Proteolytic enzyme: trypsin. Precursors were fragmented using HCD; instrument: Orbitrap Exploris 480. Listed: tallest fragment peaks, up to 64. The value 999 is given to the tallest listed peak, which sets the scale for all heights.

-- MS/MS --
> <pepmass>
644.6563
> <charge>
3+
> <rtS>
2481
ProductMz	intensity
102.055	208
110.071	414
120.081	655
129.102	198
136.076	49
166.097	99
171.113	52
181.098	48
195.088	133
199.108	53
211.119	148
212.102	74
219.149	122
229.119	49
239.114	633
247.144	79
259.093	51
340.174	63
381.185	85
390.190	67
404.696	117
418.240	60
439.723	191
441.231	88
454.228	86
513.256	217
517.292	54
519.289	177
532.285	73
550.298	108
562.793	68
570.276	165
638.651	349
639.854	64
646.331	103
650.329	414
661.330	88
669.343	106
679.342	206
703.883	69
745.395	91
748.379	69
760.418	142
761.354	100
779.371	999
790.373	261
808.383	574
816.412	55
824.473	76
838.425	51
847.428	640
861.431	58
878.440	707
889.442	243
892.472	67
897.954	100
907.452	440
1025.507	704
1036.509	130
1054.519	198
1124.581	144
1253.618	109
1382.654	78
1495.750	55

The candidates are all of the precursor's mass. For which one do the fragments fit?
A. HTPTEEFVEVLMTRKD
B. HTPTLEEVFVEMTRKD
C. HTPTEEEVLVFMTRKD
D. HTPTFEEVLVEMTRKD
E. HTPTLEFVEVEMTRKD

Answer: B, HTPTLEEVFVEMTRKD.

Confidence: firm
Annotation:
418.24	y3 +RKD
519.29	y4 +T
650.33	y5 +M
779.37	y6 +E
390.19	y6^2+
878.44	y7 +V
439.72	y7^2+
1025.51	y8 +F
513.26	y8^2+
1124.58	y9 +V
562.79	y9^2+
1253.62	y10 +E
1382.65	y11 +E
1495.75	y12 +L
748.38	y12^2+
847.43	y14^2+ +PT
897.95	y15^2+ +T
239.11	b2 +HT
550.30	b5 +PTL
679.34	b6 +E
340.17	b6^2+
808.38	b7 +E
404.70	b7^2+
907.45	b8 +V
454.23	b8^2+
1054.52	b9 +F
761.35	y6-18
381.19	y6-18^2+
838.43	y14-18^2+
532.29	b5-18
661.33	b6-18
790.37	b7-18
889.44	b8-18
1036.51	b9-18
211.12	a2
638.65	p-18^3+
171.11	internal TP-28
181.10	internal TP-18
199.11	internal TP
219.15	internal VF-28
229.12	internal EV
247.14	internal VF
259.09	internal EE
441.23	internal PTLE
517.29	internal MTRK
570.28	internal PTLEE
669.34	internal PTLEEV
102.06	imm(E)
110.07	imm(H)
120.08	imm(F)